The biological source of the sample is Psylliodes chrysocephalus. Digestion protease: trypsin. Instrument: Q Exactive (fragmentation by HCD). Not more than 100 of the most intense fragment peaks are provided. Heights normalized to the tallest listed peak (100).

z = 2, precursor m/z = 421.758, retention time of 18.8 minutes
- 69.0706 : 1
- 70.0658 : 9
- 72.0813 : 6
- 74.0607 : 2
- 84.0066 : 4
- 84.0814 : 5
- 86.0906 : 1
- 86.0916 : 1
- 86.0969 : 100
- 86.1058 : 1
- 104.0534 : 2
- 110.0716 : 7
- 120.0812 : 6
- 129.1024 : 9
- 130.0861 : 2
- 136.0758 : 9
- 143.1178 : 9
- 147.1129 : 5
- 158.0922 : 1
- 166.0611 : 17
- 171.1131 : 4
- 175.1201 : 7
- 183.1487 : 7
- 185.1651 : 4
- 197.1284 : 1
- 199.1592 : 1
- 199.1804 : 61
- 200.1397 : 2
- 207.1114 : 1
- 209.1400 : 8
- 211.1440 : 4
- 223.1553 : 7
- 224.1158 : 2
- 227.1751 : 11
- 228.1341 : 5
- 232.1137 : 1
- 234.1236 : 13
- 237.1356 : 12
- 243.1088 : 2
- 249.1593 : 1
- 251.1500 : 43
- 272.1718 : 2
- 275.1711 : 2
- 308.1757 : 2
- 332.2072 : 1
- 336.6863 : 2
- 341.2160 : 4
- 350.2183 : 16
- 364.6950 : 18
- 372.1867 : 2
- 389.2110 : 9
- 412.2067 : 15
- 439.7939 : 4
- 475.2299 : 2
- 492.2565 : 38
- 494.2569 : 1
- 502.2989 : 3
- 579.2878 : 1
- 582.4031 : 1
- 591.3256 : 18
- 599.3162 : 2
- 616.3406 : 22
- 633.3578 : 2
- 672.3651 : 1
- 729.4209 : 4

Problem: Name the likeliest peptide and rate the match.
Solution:
  IININQK, secure

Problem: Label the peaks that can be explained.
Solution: L/I immonium 86.0969; a2+ 199.1804; y5+ 616.3406; b2+ 227.1751; y1-H2O+ 129.1024; y3+ 389.2110; K-NH3 immonium 84.0814; y1+ 147.1129; int. IN 228.1341; y6+ 729.4209; b3+ 341.2160; y4+ 502.2989; y1-NH3+ 130.0861; y5-NH3+ 599.3162; int. IN-CO 200.1397; int. NQ 243.1088; y2+ 275.1711; y3-NH3+ 372.1867

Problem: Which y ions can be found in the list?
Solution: y1, y2, y3, y4, y5 and y6.